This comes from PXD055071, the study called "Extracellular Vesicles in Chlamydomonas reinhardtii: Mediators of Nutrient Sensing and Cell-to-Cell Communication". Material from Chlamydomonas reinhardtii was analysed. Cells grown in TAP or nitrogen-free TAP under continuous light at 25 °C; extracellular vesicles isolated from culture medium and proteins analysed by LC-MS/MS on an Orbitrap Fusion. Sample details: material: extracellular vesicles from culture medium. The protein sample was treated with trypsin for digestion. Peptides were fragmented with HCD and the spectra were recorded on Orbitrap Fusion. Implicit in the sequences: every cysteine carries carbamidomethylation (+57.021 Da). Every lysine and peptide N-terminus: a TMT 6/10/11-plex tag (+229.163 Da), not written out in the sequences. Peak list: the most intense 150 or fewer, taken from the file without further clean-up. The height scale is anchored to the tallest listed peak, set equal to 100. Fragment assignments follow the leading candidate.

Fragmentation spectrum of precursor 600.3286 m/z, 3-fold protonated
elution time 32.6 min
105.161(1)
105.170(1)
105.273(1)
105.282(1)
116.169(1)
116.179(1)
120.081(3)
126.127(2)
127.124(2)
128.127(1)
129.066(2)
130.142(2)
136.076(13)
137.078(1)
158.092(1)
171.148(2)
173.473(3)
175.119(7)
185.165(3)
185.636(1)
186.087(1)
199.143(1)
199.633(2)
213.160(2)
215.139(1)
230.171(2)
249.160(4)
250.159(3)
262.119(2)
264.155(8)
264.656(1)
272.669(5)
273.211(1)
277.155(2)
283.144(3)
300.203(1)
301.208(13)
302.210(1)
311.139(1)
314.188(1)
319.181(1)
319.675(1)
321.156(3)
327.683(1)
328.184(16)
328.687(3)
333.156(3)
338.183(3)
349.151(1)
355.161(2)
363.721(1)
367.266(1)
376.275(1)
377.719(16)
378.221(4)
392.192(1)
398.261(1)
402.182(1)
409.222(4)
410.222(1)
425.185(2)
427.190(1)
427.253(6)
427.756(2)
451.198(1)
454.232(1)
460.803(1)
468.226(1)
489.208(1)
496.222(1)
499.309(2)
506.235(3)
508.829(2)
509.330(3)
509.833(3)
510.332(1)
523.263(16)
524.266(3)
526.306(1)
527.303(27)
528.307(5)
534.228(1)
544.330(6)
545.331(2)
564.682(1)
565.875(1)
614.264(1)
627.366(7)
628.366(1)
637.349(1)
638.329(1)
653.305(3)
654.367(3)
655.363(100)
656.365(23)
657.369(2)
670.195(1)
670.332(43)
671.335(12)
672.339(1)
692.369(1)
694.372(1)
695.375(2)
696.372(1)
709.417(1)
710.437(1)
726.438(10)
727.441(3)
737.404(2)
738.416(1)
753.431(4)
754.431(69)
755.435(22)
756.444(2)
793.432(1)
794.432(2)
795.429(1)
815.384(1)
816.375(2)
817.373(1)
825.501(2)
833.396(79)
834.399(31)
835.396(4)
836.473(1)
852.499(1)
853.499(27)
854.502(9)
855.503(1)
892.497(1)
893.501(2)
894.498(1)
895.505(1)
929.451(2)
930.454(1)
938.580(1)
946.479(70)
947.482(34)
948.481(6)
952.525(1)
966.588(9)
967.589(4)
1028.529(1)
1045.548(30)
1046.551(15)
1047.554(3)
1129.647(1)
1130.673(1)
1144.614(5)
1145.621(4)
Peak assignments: 175.119 y1 +R, 338.183 y2 +Y, 409.222 y3 +A, 523.263 y4 +N, 670.332 y5 +F, 833.396 y6 +Y, 946.479 y7 +L, 1045.548 y8 +V, 1144.614 y9 +V, 301.208 b1 +A, 398.261 b2 +P, 527.303 b3 +E, 655.363 b4 +Q, 754.431 b5 +V, 853.499 b6 +V, 966.588 b7 +L, 1129.647 b8 +Y, 158.092 y1-NH3, 321.156 y2-NH3, 392.192 y3-NH3, 506.235 y4-NH3, 653.305 y5-NH3, 816.375 y6-NH3, 929.451 y7-NH3, 1028.529 y8-NH3, 637.349 b4-H2O, 737.404 b5-NH3, 836.473 b6-NH3, 273.211 a1, 499.309 a3, 627.366 a4, 726.438 a5, 825.501 a6, 171.148 int. VV-CO, 185.165 int. VL-CO, 186.087 int. NA, 199.143 int. VV, 213.160 int. VL, 249.160 int. LY-CO, 262.119 int. FN, 277.155 int. LY, 283.144 int. YF-CO, 311.139 int. YF, 333.156 int. FNA, 349.151 int. NAY, 355.161 int. PEQ, 425.185 int. YFN, 454.232 int. PEQV, 496.222 int. YFNA, 120.081 immonium F, 136.076 immonium Y, 230.171 intact tag, 126.127 reporter ion, 127.124 reporter ion, 128.127 reporter ion, 130.142 reporter ion, 137.078 immonium Y isotope, 302.210 b1 isotope, 410.222 y3 isotope, 524.266 y4 isotope, 528.307 b3 isotope, 628.366 a4 isotope, 656.365 b4 isotope, 657.369 b4 2nd isotope, 671.335 y5 isotope, 672.339 y5 2nd isotope, 727.441 a5 isotope, 755.435 b5 isotope, 756.444 b5 2nd isotope, 817.373 y6-NH3 isotope, 834.399 y6 isotope, 835.396 y6 2nd isotope, 854.502 b6 isotope, 855.503 b6 2nd isotope, 930.454 y7-NH3 isotope, 947.482 y7 isotope, 948.481 y7 2nd isotope, 967.589 b7 isotope, 1046.551 y8 isotope, 1047.554 y8 2nd isotope, 1145.621 y9 isotope
Sequence: APEQVVLYFNAYR 0.99
Chemical formula: C82[13C]4H128N19[15N]O22 | Theoretical neutral mass: 1797.9617 Da | Error: +1.3 ppm | Order taken from the database: none